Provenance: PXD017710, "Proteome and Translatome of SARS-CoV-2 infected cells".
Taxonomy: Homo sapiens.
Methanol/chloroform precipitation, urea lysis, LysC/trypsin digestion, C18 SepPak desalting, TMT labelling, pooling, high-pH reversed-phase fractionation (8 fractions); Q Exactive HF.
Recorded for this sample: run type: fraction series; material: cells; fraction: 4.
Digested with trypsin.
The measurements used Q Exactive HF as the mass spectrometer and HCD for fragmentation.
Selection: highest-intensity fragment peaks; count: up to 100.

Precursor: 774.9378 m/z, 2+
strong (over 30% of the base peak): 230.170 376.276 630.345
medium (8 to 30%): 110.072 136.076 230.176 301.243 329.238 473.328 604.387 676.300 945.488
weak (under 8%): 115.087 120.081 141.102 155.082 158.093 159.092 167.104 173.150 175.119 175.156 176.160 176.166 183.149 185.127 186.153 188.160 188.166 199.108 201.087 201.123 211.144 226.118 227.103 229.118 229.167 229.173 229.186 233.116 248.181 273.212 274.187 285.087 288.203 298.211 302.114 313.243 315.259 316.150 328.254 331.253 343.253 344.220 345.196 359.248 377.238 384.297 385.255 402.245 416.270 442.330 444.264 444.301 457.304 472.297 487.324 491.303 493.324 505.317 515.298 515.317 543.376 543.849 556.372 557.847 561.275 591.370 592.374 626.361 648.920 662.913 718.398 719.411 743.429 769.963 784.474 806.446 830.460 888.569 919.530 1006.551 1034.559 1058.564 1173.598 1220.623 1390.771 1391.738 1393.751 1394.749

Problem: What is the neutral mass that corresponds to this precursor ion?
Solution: Neutral mass = 2 × (m/z − 1.00728) = 1547.861 Da.

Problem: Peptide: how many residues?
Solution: 9 residues in total.

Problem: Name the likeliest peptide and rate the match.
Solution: (tmt)-VWDLSDIDK(tmt), confident

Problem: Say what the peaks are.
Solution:
m/z 376.276: y1
m/z 491.303: y2
m/z 604.387: y3
m/z 719.411: y4
m/z 806.446: y5
m/z 919.530: y6
m/z 1034.559: y7
m/z 329.238: b1
m/z 515.317: b2
m/z 630.345: b3
m/z 743.429: b4
m/z 830.460: b5
m/z 945.488: b6
m/z 1058.564: b7
m/z 1173.598: b8
m/z 359.248: y1-NH3
m/z 301.243: a1
m/z 487.324: a2
m/z 316.150: int(DLS)
m/z 159.092: immonium W
m/z 230.170: tag ion

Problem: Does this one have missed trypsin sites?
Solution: None present.

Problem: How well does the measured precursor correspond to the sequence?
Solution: The m/z should be 774.9373 in theory, so the error is +0.6 ppm.

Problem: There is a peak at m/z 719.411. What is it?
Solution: m/z 719.411 is assigned as y4, that is, the last 4 residues (DIDK), charge 1+.